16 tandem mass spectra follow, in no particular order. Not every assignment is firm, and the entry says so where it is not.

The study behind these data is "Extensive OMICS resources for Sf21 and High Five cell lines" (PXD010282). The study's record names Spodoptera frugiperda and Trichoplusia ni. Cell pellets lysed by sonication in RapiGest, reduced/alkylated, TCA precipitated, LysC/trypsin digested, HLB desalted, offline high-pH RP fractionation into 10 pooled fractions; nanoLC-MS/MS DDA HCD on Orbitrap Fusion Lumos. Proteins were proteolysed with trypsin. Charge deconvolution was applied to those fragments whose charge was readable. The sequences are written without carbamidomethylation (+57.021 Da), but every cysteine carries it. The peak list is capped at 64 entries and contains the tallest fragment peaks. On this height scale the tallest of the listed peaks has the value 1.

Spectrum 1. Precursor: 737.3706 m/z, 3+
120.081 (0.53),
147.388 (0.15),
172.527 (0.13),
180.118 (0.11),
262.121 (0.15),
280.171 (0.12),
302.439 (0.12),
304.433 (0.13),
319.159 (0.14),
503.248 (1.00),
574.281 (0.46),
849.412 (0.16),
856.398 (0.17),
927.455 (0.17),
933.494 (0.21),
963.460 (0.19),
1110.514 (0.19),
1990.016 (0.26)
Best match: SSETTPLSALIFNFQAPSDGK
Chance of being right: 90%
Modified residues: none | Explained intensity: 68% | Backbone bonds with an ion: 6 of 20 | Stretches of unproven order: S1-I11, F14-Q15, P17-S18, D19-K21
Explained peaks:
immonium F 120.08
int(FN) 262.12
y3 319.16
y5 503.25
y6 574.28
y8 849.41
b9-H2O 856.40
y9 963.46
y10 1110.51

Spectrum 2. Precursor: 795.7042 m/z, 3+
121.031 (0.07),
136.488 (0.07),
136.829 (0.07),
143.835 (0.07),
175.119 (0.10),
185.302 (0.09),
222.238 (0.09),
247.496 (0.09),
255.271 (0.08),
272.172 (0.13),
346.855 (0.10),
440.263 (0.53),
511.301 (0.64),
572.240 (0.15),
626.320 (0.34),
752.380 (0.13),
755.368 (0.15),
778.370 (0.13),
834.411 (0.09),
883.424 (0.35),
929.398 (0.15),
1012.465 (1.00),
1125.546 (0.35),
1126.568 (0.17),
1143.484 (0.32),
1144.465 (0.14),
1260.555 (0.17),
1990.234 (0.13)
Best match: SGVSHSATSDMTVIEQEDAPAPR
Chance of being right: 90%
Modified residues: none | Explained intensity: 74% | Backbone bonds with an ion: 10 of 22 | Stretches of unproven order: S1-D10, M11-V13, P20-A21
Explained peaks:
y1 175.12
y2 272.17
y4 440.26
y5 511.30
b12-H2O²⁺ 572.24
y6 626.32
y7 755.37
y8 883.42
b10 929.40
y9 1012.47
y10 1125.55
b12-H2O 1143.48
b13 1260.56

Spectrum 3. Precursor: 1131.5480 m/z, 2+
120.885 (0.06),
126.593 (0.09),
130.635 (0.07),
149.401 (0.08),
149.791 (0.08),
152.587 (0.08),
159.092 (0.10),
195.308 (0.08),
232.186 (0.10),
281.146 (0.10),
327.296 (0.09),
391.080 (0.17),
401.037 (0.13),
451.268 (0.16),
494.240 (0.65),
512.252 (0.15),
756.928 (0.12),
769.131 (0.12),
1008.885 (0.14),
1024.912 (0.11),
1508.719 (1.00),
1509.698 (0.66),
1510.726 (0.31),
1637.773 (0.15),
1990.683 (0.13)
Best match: [-17.0265]-QIWTLEPASGNANDSMIYLR
Chance of being right: 60%
Explained peaks:
immonium W 159.09
y3 451.27
b4-H2O 494.24
b4 512.25
y14 1508.72
y15 1637.77

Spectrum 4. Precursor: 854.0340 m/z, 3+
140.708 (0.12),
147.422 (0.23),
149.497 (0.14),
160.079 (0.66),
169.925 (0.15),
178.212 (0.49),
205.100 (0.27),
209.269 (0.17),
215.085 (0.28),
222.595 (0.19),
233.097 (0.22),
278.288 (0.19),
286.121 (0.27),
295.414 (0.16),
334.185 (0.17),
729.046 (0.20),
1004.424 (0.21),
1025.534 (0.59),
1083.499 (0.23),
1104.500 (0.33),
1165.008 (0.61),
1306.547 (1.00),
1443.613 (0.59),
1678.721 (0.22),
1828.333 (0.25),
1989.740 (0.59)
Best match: MTASYSEISFHSDQGQTEEQER
Chance of being right: 60%
Explained peaks:
a2 205.10
b2-H2O 215.09
b2 233.10
b3-H2O 286.12
y9 1104.50
y11 1306.55
y12 1443.61

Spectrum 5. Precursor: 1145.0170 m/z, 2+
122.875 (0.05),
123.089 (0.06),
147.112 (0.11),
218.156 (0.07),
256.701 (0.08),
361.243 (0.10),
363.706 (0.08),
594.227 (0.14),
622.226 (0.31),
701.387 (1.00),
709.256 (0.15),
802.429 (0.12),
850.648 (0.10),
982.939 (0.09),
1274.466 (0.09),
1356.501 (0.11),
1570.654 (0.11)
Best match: [-17.0265]-QSGNDHSSSFDQTLTPQDTLK
Chance of being right: 90%
Modified residues: cyclisation to pyroglutamate on the N-terminus | Explained intensity: 78% | Backbone bonds with an ion: 6 of 20 | Stretches of unproven order: Q1-H6, S8-L14, P16-D18, T19-L20
Explained peaks:
y1 147.11
y3 361.24
a6 594.23
b6 622.23
y6 701.39
b7 709.26
y7 802.43
b13-H2O 1356.50
b15-H2O 1570.65

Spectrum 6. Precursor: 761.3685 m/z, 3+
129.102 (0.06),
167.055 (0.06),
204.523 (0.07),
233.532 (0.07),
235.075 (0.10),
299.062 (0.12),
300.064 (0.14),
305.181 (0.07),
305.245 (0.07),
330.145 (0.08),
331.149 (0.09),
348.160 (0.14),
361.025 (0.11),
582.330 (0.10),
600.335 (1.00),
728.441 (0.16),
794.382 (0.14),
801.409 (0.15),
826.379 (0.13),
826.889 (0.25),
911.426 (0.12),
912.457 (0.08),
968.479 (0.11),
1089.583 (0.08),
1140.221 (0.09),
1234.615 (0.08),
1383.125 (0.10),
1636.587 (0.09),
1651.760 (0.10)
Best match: ISM[+15.9949]LGISTDDGSDVM[+15.9949]KPPTGTK
Chance of being right: 90%
Modified residues: oxidation on M3 and oxidation on M15 | Explained intensity: 61% | Backbone bonds with an ion: 7 of 21 | Stretches of unproven order: I1-M3, G5-I6, S7-S12, D13-M15, P17-T19, G20-K22
Explained peaks:
y1-H2O 129.10
int(SM[+15.9949]) 235.08
y3 305.18
b3-H2O 330.15
b3 348.16
y6-H2O 582.33
y6 600.34
y7 728.44
y16-CH4SO²⁺ 794.38
b8-H2O 801.41
y16²⁺ 826.38
y18²⁺ 911.43
y10 1089.58
y16 1651.76

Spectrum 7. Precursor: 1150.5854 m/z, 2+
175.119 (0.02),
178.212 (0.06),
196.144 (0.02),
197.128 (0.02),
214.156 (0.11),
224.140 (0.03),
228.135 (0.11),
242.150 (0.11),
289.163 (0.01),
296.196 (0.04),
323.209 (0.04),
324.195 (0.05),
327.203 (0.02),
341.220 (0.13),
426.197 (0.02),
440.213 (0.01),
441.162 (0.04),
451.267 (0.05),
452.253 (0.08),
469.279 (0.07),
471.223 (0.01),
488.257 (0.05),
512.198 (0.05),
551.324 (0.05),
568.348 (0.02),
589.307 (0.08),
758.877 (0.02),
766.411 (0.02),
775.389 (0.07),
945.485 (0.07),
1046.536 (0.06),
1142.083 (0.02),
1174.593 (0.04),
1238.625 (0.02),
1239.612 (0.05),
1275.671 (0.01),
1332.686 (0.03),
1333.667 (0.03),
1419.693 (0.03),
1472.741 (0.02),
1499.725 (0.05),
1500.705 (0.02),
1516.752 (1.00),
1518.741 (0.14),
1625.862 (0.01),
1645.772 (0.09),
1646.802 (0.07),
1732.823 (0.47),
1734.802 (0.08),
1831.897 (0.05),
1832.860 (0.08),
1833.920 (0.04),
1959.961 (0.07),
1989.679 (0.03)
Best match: QIVQVSEPSGTQTGLWTAQNR
Chance of being right: 99%
Modified residues: none | Explained intensity: 78% | Backbone bonds with an ion: 16 of 20 | Stretches of unproven order: Q1-I2, G10-T11, G14-L15, A18-Q19
Explained peaks:
y1 175.12
a2 214.16
b2-H2O 224.14
int(VQ) 228.14
b2 242.15
y2 289.16
b3-H2O 323.21
b3-NH3 324.20
int(VQV) 327.20
b3 341.22
b4-H2O 451.27
b4-NH3 452.25
b4 469.28
y4-NH3 471.22
y4 488.26
b5-NH3 551.32
b5 568.35
y5 589.31
y14²⁺ 758.88
b7-H2O 766.41
y6 775.39
y8 945.49
y9 1046.54
precursor-NH3²⁺ 1142.08
y10 1174.59
y12 1332.69
y13 1419.69
y14-NH3 1499.73
y14 1516.75
y15 1645.77
y16 1732.82
y17 1831.90
y18 1959.96

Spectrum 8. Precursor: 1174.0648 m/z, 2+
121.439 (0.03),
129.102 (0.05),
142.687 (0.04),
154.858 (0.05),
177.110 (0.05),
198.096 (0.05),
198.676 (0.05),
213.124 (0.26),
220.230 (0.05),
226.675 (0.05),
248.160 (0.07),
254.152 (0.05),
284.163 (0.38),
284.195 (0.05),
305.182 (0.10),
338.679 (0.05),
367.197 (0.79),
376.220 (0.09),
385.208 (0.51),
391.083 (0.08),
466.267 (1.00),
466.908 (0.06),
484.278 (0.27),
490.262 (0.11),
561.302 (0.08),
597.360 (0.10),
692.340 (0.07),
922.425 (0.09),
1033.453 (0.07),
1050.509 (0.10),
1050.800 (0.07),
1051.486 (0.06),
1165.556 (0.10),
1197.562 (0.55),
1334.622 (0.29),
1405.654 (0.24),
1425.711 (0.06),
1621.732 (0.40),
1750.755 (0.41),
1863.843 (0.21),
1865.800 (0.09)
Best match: [+42.0106]-GLATVIESEAHFQTEMANAGTK
Chance of being right: 99%
Modified residues: acetylation on the N-terminus | Explained intensity: 86% | Backbone bonds with an ion: 16 of 21 | Stretches of unproven order: G1-L2, S8-E9, F12-Q13, T14-E15, T21-K22
Explained peaks:
y1-H2O 129.10
b2 213.12
y2 248.16
b3 284.16
y3 305.18
b4-H2O 367.20
y4 376.22
b4 385.21
b5-H2O 466.27
b5 484.28
y5 490.26
y6 561.30
b6 597.36
y7 692.34
y9 922.43
y10-NH3 1033.45
precursor-NH3²⁺ 1165.56
y11 1197.56
y12 1334.62
y13 1405.65
b13 1425.71
y15 1621.73
y16 1750.76
y17 1863.84

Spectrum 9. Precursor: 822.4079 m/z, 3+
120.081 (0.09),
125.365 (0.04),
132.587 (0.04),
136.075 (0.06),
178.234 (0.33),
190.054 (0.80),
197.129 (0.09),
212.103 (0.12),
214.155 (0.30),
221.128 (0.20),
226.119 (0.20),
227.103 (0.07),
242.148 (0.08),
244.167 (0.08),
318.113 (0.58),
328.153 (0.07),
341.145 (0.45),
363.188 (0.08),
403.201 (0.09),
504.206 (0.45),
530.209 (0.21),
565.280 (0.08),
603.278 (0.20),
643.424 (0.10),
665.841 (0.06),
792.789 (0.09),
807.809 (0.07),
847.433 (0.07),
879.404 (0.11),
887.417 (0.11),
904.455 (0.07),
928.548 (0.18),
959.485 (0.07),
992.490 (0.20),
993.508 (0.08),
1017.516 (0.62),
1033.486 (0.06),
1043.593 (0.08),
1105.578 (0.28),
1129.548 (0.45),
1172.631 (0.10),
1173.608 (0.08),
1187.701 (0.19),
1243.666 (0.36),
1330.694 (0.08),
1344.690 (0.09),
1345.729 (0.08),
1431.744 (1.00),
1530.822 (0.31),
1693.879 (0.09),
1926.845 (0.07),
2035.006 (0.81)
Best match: TFPETSDPLFPQLIDNSSLSEK
Chance of being right: 60%
Explained peaks:
immonium F 120.08
a2 221.13
y3 363.19
y12²⁺ 665.84
y8 879.40
y9 992.49
y10 1105.58
y12 1330.69

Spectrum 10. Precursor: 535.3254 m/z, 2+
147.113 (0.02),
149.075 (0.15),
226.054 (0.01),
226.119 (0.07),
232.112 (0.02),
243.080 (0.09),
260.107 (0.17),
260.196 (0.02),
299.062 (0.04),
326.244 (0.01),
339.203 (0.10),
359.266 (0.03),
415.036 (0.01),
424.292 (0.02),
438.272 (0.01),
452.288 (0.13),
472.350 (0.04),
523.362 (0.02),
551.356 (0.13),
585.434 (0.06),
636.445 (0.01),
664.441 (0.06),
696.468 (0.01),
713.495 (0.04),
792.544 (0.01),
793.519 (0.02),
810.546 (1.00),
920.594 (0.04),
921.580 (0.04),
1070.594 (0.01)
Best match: MQPQILVLK
Chance of being right: 99%
Modified residues: none | Explained intensity: 86% | Backbone bonds with an ion: 7 of 8 | Stretches of unproven order: M1-Q2
Explained peaks:
y1 147.11
int(QP) 226.12
a2 232.11
b2-NH3 243.08
b2 260.11
y2 260.20
int(ILV) 326.24
int(PQI) 339.20
y3 359.27
int(PQIL) 452.29
y4 472.35
int(PQILV) 551.36
y5 585.43
int(PQILVL) 664.44
y6-NH3 696.47
y6 713.50
y7-NH3 793.52
y7 810.55
y8-NH3 921.58

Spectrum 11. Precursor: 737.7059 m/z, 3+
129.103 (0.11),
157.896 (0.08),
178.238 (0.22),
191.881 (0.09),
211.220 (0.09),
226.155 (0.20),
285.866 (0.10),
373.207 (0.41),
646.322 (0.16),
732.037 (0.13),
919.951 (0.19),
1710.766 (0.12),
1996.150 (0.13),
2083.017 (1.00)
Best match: KPQDNLRPEGDFESPKPEK
Chance of being right: 60%
Explained peaks:
y1-H2O 129.10
b2 226.16
y3 373.21
precursor-NH3³⁺ 732.04
b16²⁺ 919.95
y18 2083.02

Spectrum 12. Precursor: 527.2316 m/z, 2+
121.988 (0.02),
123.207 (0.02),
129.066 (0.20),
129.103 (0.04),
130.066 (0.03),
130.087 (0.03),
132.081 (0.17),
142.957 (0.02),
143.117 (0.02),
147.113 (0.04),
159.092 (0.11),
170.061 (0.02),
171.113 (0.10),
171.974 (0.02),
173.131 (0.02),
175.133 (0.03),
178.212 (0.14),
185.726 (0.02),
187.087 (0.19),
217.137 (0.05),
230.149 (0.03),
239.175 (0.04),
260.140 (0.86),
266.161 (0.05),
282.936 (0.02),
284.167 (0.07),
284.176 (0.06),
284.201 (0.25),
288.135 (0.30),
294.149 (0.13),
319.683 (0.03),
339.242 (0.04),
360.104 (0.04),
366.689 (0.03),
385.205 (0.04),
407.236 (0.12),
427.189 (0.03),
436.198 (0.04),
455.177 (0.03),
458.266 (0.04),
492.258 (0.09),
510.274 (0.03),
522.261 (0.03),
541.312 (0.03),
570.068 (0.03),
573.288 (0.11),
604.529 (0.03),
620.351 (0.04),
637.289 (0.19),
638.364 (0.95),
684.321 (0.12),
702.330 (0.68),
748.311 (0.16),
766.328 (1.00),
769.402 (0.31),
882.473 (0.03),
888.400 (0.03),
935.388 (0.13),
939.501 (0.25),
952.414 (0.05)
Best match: TWEDDLM[+15.9949]K
Chance of being right: 99%
Modified residues: oxidation on M7 | Explained intensity: 50% | Backbone bonds with an ion: 7 of 7 | Stretches of unproven order: none
Explained peaks:
y1-H2O 129.10
y1-NH3 130.09
y1 147.11
immonium W 159.09
y2-CH4SO 230.15
a2 260.14
b2 288.14
y2 294.15
int(EDD) 360.10
y3 407.24
y4-CH4SO 458.27
y4 522.26
y5-CH4SO 573.29
y5 637.29
y6-CH4SO 702.33
y6 766.33
y7-NH3 935.39
y7 952.41

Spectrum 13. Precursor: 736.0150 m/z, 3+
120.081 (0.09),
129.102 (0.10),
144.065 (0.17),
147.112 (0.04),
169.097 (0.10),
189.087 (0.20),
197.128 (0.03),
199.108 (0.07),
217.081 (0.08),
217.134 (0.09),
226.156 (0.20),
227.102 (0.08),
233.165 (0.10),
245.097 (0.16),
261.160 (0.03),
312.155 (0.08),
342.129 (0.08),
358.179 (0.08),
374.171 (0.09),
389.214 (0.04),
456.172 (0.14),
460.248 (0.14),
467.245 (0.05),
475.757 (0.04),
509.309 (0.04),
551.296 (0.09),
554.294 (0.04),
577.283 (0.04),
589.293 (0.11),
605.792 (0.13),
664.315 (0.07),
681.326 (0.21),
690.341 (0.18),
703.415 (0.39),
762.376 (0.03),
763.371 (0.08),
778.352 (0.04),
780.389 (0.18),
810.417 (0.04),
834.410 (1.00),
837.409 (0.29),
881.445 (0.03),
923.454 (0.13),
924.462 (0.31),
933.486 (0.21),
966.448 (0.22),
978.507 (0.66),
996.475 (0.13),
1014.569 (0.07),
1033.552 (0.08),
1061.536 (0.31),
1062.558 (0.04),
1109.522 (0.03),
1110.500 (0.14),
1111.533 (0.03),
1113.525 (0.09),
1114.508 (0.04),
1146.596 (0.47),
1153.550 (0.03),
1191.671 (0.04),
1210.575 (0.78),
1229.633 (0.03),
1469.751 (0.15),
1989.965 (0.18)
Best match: DTPEDNPKVPFEFTEANQK
Chance of being right: 99%
Modified residues: none | Explained intensity: 33% | Backbone bonds with an ion: 10 of 18 | Stretches of unproven order: D1-T2, P3-V9, N17-Q18
Explained peaks:
immonium F 120.08
y1-H2O 129.10
y1 147.11
a2 189.09
b2 217.08
int(PED) 342.13
int(PFE) 374.17
y3 389.21
int(PEDN) 456.17
y4 460.25
y5 589.29
y10²⁺ 605.79
y6 690.34
y7 837.41
y8 966.45
b9 996.48
y9 1113.53
y10 1210.58
y17 1989.97

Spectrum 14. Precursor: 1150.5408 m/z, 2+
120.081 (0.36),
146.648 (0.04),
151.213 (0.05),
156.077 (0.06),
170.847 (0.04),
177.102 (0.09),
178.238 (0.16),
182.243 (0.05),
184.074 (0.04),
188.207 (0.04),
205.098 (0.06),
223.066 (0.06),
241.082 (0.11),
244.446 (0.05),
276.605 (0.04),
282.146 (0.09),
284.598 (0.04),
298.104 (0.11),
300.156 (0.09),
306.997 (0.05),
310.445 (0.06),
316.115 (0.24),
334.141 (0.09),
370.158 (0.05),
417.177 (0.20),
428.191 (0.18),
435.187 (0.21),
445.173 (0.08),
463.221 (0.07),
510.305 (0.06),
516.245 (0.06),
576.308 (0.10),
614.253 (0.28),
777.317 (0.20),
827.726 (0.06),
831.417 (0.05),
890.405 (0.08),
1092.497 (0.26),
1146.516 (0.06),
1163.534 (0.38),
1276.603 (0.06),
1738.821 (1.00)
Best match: EEGFVPTTYIATTLYADANSH
Chance of being right: 99%
Modified residues: none | Explained intensity: 72% | Backbone bonds with an ion: 10 of 20 | Stretches of unproven order: E1-G3, F4-V5, P6-Y9, A16-D17, A18-S20
Explained peaks:
immonium F 120.08
y1 156.08
int(GF-CO) 177.10
int(GF) 205.10
b2-H2O 241.08
int(PTT-H2O) 282.15
b3-H2O 298.10
int(PTT) 300.16
b3 316.12
int(EGF) 334.14
y4 428.19
b4-H2O 445.17
int(PTTY) 463.22
y6 614.25
y7 777.32
y8 890.41
y10 1092.50
y11-NH3 1146.52
y11 1163.53
y12 1276.60
y16 1738.82

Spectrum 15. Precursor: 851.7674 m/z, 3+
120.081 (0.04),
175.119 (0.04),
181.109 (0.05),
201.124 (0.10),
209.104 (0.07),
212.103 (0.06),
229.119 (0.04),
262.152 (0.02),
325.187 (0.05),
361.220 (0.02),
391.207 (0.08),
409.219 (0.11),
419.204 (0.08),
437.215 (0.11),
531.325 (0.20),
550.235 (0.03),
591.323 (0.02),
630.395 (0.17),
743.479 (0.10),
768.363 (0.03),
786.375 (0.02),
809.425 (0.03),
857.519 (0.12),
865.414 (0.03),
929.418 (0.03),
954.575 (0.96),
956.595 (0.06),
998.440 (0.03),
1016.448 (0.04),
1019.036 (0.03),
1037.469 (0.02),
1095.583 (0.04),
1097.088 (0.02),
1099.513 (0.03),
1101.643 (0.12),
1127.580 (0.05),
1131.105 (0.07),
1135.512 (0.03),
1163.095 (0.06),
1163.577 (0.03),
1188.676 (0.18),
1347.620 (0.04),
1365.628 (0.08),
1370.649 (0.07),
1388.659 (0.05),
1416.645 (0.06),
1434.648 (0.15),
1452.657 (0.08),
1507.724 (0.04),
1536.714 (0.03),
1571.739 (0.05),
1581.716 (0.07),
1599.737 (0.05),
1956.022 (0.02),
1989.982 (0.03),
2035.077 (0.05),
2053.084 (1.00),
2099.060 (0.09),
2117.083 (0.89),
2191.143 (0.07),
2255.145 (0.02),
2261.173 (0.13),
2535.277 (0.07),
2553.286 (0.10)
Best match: EVAHPLRDGM[+15.9949]NESFPNLVGLVSR
Chance of being right: 99%
Modified residues: oxidation on M10 | Explained intensity: 84% | Backbone bonds with an ion: 13 of 22 | Stretches of unproven order: E1-V2, P5-E12, G19-L20
Explained peaks:
immonium F 120.08
y1 175.12
int(AH-CO) 181.11
a2 201.12
int(AH) 209.10
int(PN) 212.10
b2 229.12
y2 262.15
int(PNL) 325.19
y3 361.22
a4 409.22
b4-H2O 419.20
b4 437.22
y5 531.33
y6 630.40
y7 743.48
y8 857.52
y9 954.58
y20-CH4SO²⁺ 1095.58
y10 1101.64
y20²⁺ 1127.58
y21²⁺ 1163.10
y11 1188.68
b12-H2O 1347.62
b12 1365.63
b13-CH4SO 1388.66
b13-H2O 1434.65
b13 1452.66
a14 1571.74
b14-H2O 1581.72
b14 1599.74
y18-CH4SO 1956.02
y19-CH4SO 2053.08
y19-H2O 2099.06
y19 2117.08
y21-CH4SO 2261.17
precursor 2553.29

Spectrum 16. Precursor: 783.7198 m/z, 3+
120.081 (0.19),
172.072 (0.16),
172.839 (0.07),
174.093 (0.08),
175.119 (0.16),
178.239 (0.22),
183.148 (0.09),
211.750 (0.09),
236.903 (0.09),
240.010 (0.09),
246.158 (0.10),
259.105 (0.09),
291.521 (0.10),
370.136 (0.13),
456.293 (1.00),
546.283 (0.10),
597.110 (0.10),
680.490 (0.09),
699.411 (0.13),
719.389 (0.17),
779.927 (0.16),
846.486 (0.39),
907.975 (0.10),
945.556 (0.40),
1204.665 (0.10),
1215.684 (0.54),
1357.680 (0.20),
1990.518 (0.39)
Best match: NGSEFEQNEVGNVVFKDPIAR
Chance of being right: 99%
Modified residues: none | Explained intensity: 61% | Backbone bonds with an ion: 10 of 20 | Stretches of unproven order: N1-G2, E4-F5, E6-V10, G11-V13, K16-D17, P18-I19
Explained peaks:
immonium F 120.08
b2 172.07
y1 175.12
y2 246.16
b3 259.11
b4-H2O 370.14
y4 456.29
y6 699.41
y7 846.49
y16²⁺ 907.98
y8 945.56
y11 1215.68